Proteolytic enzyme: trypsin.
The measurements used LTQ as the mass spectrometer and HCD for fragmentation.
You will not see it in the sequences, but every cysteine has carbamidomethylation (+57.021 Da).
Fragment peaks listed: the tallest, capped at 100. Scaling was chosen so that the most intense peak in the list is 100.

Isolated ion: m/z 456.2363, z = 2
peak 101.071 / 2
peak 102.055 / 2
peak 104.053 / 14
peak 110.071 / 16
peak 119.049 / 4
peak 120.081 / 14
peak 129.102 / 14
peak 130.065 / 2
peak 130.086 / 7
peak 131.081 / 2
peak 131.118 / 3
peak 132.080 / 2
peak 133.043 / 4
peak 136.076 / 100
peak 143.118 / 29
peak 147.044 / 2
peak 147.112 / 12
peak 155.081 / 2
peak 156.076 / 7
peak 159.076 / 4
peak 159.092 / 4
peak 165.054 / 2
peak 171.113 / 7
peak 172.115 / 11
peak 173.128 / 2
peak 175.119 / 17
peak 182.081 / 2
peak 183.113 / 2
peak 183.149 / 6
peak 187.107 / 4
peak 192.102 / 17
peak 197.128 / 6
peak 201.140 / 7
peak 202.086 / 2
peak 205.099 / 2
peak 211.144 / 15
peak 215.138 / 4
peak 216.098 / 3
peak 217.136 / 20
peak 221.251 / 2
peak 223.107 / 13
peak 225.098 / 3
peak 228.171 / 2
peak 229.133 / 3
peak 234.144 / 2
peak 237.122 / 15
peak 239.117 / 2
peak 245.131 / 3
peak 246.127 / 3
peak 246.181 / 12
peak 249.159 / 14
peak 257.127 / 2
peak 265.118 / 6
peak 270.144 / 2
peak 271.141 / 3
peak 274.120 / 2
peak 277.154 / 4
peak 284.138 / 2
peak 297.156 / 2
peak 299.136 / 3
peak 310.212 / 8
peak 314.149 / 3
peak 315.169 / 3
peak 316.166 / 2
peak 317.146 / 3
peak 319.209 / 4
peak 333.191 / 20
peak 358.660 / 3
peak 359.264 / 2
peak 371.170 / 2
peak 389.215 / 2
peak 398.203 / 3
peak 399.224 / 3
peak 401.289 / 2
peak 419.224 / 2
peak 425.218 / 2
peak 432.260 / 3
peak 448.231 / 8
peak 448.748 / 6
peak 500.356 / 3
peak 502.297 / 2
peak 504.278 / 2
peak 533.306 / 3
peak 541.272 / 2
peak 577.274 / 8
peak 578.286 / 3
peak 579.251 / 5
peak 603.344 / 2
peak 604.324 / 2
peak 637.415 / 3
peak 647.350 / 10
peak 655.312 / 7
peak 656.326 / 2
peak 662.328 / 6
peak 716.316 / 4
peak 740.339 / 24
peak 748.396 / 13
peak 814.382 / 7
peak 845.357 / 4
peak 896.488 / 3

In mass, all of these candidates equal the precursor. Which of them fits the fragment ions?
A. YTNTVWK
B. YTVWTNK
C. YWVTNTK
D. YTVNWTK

YTNTVWK, listed as A.

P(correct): 99%
Peak labels: 129.102 y1-18 | 130.086 y1-17 | 136.076 imm. Y | 147.112 y1 | 159.092 imm. W | 237.122 a2 | 265.118 b2 | 299.136 int. TNT-18 | 315.169 y5-18^2 | 316.166 y2-17 | 317.146 int. TNT | 333.191 y2 | 432.260 y3 | 533.306 y4 | 647.350 y5 | 748.396 y6